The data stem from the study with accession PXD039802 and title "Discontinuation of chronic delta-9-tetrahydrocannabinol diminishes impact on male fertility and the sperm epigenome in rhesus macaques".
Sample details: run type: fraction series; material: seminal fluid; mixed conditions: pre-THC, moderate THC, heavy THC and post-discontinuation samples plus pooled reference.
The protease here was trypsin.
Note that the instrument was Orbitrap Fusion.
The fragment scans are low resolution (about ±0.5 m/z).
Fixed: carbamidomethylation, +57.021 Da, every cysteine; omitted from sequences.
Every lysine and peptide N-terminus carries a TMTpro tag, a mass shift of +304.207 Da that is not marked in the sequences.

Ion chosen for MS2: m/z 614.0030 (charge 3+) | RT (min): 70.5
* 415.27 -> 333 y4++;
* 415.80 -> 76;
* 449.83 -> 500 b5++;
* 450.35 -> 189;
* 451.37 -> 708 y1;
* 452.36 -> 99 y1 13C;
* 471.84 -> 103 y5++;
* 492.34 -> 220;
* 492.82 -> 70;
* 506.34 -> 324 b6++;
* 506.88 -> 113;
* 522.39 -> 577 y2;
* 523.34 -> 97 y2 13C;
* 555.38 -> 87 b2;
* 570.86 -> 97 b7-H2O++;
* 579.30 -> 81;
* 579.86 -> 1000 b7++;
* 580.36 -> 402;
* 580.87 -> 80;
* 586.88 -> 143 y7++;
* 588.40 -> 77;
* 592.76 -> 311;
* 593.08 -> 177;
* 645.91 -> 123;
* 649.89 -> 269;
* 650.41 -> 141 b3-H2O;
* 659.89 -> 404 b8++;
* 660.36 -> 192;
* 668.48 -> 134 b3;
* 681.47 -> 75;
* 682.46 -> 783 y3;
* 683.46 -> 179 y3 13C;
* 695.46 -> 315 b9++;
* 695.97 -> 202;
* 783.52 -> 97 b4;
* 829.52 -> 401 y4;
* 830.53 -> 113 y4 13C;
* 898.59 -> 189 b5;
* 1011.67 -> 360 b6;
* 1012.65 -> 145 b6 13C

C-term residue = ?
Lysine, K.

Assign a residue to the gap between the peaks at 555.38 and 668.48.
Observed difference: 113.10. Matching residue: leucine or isoleucine (L/I). Residue mass: 113.08.

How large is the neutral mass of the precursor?
1838.987 Da, where the mass equals 3 times (m/z − 1.00728).

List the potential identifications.
1. HILDDIM(+15.99)CAK: 99%

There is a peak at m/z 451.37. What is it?
The ion y1 gives the peak at m/z 451.37; it corresponds to the last residue (K), charge 1+.

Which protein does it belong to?
Lysozyme E (SPACA5, F7FWH5), residues 107 to 116.